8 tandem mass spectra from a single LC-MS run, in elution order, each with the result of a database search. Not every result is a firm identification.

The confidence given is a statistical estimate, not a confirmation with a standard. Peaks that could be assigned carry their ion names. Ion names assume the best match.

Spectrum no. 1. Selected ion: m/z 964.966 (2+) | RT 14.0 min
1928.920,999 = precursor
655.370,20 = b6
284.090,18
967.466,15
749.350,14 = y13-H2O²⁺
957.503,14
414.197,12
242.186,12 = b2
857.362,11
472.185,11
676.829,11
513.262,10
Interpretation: LKN[+0.9840]GQLVSDYSIEC[+57.0215]SSK 0.45; else other 0.55
Precursor neutral mass: 1927.917 Da

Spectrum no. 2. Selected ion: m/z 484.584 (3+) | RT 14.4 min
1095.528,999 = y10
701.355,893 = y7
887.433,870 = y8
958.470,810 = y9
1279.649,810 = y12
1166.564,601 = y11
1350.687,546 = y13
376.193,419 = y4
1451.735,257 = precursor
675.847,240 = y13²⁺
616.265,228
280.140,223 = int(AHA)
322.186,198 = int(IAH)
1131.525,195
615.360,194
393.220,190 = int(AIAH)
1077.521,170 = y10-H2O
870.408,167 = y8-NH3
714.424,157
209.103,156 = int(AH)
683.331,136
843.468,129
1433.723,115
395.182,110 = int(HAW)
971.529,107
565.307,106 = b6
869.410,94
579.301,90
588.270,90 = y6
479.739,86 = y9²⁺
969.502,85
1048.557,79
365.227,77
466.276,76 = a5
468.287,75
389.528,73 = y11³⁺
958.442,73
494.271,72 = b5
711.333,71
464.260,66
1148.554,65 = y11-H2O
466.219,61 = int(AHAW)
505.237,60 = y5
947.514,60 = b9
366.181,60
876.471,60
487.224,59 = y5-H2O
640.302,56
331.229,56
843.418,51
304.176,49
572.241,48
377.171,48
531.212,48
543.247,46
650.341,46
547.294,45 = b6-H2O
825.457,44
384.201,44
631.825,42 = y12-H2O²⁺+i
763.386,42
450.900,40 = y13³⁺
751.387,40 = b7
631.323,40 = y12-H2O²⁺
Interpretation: TAIAHAWLT[-18.0106]EGSGR 0.85; else other 0.15
Modified residues: dehydration on T9
Molecular formula: C64H98N20O19
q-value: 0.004
Precursor neutral mass: 1450.730 Da
Order not fixed by the main ion series: G11-R14

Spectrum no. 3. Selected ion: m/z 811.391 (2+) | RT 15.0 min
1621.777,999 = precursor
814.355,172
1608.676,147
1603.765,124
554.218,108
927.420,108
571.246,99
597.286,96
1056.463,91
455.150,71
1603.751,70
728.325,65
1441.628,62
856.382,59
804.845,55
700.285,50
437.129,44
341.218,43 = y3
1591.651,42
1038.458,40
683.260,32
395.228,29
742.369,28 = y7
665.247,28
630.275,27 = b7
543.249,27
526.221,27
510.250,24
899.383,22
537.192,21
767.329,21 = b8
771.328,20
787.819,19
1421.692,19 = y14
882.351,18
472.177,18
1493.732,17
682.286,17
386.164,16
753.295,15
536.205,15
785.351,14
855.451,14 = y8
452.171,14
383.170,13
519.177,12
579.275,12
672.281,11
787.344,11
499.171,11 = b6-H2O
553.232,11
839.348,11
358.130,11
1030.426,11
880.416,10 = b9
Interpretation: EAGGSDLHLSEGQPPK 0.75; else other 0.25
Precursor neutral mass: 1620.767 Da

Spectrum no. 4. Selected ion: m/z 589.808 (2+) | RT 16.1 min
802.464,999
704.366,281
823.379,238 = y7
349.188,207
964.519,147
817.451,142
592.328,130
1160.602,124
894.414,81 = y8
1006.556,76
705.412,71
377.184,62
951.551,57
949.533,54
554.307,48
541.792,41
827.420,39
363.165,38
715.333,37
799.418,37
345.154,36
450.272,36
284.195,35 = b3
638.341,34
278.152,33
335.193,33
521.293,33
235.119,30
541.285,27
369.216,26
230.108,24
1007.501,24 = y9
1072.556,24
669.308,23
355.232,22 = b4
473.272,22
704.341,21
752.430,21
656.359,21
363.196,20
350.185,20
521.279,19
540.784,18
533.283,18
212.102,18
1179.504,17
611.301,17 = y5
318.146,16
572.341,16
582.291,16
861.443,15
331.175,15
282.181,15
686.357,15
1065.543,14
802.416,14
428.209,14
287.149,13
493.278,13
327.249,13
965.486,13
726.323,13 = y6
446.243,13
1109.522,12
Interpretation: GILAPDTEFSK via the M+1 peak 0.85; else other 0.15
Modified residues: none
Molecular formula: C53H84N12O18
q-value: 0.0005
Precursor neutral mass: 1177.601 Da (M+1 peak)
Order not fixed by the main ion series: G1-I2, T7-K11

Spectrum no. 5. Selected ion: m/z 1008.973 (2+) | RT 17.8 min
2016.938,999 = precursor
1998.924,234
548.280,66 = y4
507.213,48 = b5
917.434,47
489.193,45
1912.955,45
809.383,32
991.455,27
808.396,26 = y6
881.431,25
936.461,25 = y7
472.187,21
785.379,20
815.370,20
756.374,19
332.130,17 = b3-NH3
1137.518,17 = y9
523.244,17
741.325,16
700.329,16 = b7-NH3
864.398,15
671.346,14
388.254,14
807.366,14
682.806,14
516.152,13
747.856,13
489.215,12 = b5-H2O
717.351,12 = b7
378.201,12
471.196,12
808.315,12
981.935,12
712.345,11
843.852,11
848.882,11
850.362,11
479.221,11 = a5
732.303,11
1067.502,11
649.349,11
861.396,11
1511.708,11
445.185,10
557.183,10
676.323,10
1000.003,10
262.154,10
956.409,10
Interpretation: QGYGTPIYSNQPYPFER 0.90
Modified residues: none
Molecular formula: C93H129N23O28
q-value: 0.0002
Precursor neutral mass: 2015.931 Da
Peptide ends: one end was not made by the enzyme
Order not fixed by the main ion series: Q1-T5, P6-I7, S9-N10, P12-Y13, P14-R17

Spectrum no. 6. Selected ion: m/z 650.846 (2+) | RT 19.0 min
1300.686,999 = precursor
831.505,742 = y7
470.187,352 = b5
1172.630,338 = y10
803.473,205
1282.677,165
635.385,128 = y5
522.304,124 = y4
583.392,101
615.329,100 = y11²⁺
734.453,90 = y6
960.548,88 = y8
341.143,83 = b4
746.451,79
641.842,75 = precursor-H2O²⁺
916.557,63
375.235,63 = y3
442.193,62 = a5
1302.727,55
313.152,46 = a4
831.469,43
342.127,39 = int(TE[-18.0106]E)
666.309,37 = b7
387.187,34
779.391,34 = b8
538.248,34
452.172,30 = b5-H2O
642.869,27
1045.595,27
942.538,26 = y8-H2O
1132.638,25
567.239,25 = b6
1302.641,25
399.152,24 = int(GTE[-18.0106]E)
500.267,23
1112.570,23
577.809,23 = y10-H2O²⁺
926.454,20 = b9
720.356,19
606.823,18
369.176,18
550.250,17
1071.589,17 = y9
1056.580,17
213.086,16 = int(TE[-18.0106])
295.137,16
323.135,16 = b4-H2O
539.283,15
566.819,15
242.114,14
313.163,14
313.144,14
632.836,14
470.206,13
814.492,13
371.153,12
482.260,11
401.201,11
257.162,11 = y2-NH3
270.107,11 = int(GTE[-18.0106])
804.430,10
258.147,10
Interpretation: AGTE[-18.0106]EPVLFTVR 0.55; else AGT[-18.0106]EEPVLFTVR 0.35
Precursor neutral mass: 1299.677 Da

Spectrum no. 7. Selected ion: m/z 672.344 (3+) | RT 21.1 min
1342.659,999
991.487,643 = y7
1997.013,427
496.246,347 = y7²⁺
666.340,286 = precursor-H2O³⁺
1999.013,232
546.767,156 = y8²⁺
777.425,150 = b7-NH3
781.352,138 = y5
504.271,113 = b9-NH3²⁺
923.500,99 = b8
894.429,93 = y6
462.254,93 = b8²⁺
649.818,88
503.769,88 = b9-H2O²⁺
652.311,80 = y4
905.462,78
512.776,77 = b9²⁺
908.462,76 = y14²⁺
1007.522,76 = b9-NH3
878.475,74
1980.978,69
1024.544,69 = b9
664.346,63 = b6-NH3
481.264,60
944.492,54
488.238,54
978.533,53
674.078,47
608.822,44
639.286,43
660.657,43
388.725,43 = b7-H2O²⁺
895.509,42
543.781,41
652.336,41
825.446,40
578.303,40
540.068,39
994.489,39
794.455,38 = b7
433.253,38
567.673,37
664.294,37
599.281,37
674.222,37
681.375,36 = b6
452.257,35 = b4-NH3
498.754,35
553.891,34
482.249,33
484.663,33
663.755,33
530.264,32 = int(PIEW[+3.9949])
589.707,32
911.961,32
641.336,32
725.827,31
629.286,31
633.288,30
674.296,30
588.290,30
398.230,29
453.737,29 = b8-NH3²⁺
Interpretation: QALRPDLETPIEW[+3.9949]EWK 0.45; else QALRPDLETPIEWEW[+3.9949]K 0.45
Precursor neutral mass: 2014.010 Da

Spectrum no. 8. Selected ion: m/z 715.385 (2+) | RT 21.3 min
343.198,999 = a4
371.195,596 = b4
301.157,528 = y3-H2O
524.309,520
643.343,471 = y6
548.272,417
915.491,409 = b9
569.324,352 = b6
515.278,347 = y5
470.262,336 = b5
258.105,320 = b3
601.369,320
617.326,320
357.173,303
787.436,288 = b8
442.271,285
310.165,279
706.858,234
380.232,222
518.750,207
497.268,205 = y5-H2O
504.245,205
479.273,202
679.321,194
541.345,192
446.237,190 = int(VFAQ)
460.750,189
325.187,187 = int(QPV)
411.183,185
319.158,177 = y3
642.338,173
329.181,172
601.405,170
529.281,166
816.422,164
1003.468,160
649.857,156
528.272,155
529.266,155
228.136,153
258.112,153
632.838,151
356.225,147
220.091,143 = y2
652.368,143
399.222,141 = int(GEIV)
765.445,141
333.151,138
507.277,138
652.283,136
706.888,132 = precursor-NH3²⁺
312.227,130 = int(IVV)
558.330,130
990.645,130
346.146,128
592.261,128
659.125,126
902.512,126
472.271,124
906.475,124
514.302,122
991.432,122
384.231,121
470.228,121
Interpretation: AGEIVVFAQPVVSN 0.99
Modified residues: none
Molecular formula: C65H104N16O20
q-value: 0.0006
Precursor neutral mass: 1428.755 Da
Peptide ends: one end was not made by the enzyme
Order not fixed by the main ion series: A1-E3, F7-A8, P10-V11, S13-N14

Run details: Organism: Akkermansia muciniphila ATCC BAA-835. Proteins were proteolysed with trypsin. The experiment used timsTOF Pro as its mass spectrometer.